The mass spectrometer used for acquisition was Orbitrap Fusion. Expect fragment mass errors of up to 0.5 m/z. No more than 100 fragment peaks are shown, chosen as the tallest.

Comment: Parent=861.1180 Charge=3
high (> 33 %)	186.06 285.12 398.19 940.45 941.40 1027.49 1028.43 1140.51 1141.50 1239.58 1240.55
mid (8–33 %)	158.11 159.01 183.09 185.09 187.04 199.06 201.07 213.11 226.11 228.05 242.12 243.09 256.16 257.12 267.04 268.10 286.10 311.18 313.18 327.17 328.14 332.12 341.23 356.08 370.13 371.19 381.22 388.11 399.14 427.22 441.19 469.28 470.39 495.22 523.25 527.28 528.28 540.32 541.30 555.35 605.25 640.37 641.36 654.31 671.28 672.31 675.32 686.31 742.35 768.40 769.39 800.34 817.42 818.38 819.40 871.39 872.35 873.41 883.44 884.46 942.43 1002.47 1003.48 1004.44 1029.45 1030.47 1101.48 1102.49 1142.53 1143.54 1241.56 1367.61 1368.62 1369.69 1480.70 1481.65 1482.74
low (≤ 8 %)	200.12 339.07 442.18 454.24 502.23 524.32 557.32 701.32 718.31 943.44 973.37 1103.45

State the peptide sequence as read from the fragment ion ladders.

A precursor at m/z 861.1180 with charge 3+ means a neutral mass of 2580.332 Da.

y series, C-terminal residue first, counted from water plus a proton (19.018):
y ion 185.09: +166.07 = a gap (residues unknown)
y ion 256.16: +71.07 = A
y ion 327.17: +71.01 = A
y ion 527.28: +200.11 = a gap that fits A + E, or L/I + S, or T + V (order open)
y ion 640.37: +113.09 = L/I
y ion 768.40: +128.03 = K/Q
y ion 883.44: +115.04 = D
y ion 940.45: +57.01 = G
y ion 1027.49: +87.04 = S
y ion 1140.51: +113.02 = L/I
y ion 1239.58: +99.07 = V
y ion 1367.61: +128.03 = K/Q
y ion 1480.70: +113.09 = L/I
Whole peptide (MH+) minus the last y ion: 1100.64 = a gap (residues unknown)

We read the b series from the N-terminus, starting from a proton (1.007):
b2 186.06: +185.05 = a gap that fits A + N, or G + K/Q (order open)
b3 285.12: +99.06 = V
b5 469.28: +184.16 = a gap that fits A + L/I, or P + S (order open)
b6 540.32: +71.04 = A
b7 671.28: +130.96 = M
b8 742.35: +71.07 = A
b9 871.39: +129.04 = E
b10 1002.47: +131.08 = M
b11 1101.48: +99.01 = V

These steps get as far as [gap 185.05]V[gap 184.16]AMAEMVL(K/Q)VLSGD(K/Q)L[gap 200.11]AA[gap 166.07], leaving the gaps open. Each L may be isoleucine.

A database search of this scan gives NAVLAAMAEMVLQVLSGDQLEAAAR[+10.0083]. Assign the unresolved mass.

Gap 185.05 -> NA (185.080)
Gap 184.16 -> LA (184.121)
Gap 200.11 -> EA (200.080)
Gap 166.07 -> R[+10.0083] (166.109)
Total: 2580.328 Da calculated, 2580.332 Da from the precursor.

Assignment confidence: 0.99
Explained peaks:
185.09,y_1
256.16,y_2
327.17,y_3
527.28,y_5
640.37,y_6
768.40,y_7
883.44,y_8
940.45,y_9
1027.49,y_10
1140.51,y_11
1239.58,y_12
1367.61,y_13
1480.70,y_14
186.06,b_2
285.12,b_3
469.28,b_5
540.32,b_6
671.28,b_7
742.35,b_8
871.39,b_9
1002.47,b_10
502.23,b_10 2+
1101.48,b_11
268.10,b_3-NH3
523.25,b_6-NH3
654.31,b_7-NH3
158.11,a_2
381.22,b_4-NH3 or y_4-NH3
398.19,y_4 or b_4
528.28,y_5 iso1
769.39,y_7 iso1
872.35,b_9 iso1
884.46,y_8 iso1
941.40,y_9 iso1
1028.43,y_10 iso1
1102.49,b_11 iso1
1141.50,y_11 iso1
1368.62,y_13 iso1